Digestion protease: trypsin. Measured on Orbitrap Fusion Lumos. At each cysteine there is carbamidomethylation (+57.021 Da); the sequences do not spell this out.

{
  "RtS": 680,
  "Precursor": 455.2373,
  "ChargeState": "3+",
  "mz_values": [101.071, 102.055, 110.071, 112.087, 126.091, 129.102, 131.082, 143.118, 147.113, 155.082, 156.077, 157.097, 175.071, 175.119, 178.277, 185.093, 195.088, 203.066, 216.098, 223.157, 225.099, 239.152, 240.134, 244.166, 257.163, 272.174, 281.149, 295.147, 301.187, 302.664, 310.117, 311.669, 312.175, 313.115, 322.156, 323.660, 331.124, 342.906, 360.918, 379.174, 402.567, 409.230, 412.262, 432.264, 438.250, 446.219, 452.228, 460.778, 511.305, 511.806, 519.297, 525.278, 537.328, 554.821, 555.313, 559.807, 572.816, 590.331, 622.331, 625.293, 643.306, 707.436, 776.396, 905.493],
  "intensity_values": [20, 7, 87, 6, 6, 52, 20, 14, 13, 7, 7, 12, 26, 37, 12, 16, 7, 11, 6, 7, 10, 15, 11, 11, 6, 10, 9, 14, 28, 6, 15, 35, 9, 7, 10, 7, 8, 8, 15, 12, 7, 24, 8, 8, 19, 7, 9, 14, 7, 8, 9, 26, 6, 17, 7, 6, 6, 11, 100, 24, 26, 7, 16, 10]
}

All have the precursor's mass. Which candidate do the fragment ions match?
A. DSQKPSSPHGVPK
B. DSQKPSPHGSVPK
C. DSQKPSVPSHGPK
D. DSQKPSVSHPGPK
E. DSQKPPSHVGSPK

(C)

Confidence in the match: very high, 99%
Fragment annotation:
ion	m/z
imm. Q	101.071
imm. H	110.071
y1-H2O	129.102
y1	147.113
internal-GP	155.082
internal-PS-CO	157.097
a2	175.071
internal-PS	185.093
internal-HG	195.088
b2	203.066
internal-SQ	216.098
internal-SH	225.099
y2	244.166
internal-QK	257.163
y3	301.187
y6-H2O++	302.664
y6++	311.669
b3-H2O	313.115
b6++	322.156
b3	331.124
internal-PSHG	379.174
y4	438.250
y5	525.278
y6	622.331
b6-H2O	625.293
b6	643.306
y9	905.493